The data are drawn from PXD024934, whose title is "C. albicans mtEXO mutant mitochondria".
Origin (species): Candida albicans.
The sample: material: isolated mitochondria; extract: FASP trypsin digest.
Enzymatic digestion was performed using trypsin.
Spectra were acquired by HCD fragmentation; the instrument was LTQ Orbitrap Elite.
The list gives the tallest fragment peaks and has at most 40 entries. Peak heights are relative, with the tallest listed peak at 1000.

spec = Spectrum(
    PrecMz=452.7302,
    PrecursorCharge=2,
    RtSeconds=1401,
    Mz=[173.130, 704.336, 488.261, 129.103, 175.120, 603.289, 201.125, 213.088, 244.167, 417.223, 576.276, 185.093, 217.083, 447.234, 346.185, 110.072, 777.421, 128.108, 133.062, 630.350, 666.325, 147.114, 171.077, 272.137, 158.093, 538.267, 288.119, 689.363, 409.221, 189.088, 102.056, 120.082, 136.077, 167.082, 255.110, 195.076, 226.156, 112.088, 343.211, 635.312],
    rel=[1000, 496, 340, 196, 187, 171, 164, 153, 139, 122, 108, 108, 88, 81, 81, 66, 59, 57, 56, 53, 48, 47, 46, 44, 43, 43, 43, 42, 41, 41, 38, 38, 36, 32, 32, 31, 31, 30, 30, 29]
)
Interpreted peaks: 175.12: y1, 346.19: y3, 417.22: y4, 488.26: y5, 603.29: y6, 704.34: y7, 201.13: b2, 158.09: y1-NH3, 272.14: y2-NH3, 173.13: a2, 189.09: int(TD-CO), 217.08: int(TD), 288.12: int(TDA), 112.09: Imm-R-NH3
Peptide: SITDAAGNR
Match confidence: 0.99
Formula: C35H61N13O15
Monoisotopic mass: 903.4410 Da
Precursor error: +5.3 ppm
Matched intensity: 63%
Bonds covered: 6 of 8
Protein: Lysyl-tRNA synthetase (MSK1, A0A1D8PQY7)
Protein positions: 428-436
Species: Candida albicans